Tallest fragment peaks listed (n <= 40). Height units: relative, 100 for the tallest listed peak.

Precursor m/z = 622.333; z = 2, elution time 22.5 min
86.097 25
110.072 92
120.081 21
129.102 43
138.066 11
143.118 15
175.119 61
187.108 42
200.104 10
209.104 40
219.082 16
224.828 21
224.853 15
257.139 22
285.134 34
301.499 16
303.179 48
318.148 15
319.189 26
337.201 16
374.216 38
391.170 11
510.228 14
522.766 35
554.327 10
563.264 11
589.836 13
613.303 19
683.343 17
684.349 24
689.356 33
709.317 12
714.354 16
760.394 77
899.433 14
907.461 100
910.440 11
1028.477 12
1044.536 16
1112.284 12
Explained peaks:
175.12,y1
303.18,y2
374.22,y3
689.36,y6
760.39,y7
907.46,y8
1044.54,y9
522.77,y9^2
337.20,b3
319.19,b3-18
200.10,int. AQ
209.10,int. AH
257.14,int. HF-28
285.13,int. HF
86.10,Imm-L/I
110.07,Imm-H
120.08,Imm-F
Possible peptides:
  KAHFASLDAQR, near certain
Modifications: none
Monoisotopic mass: 1242.6469 Da
Explained intensity: 64%
Bonds covered: 7 of 10
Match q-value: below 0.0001
Protein match: DUF349 domain-containing protein (OGH68_06205, A0ABY6I2P8)
Location: 185-195
Organism: Streptomyces peucetius

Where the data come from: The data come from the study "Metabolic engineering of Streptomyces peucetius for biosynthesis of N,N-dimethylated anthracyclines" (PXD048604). The origin of the sample is Streptomyces peucetius subsp. caesius. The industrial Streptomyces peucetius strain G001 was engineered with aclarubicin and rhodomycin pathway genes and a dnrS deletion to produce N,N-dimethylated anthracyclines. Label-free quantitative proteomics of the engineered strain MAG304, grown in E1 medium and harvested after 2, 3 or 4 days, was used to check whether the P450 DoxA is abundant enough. Proteolysis was carried out with trypsin. Peptides were fragmented with HCD and the spectra were recorded on Q Exactive HF.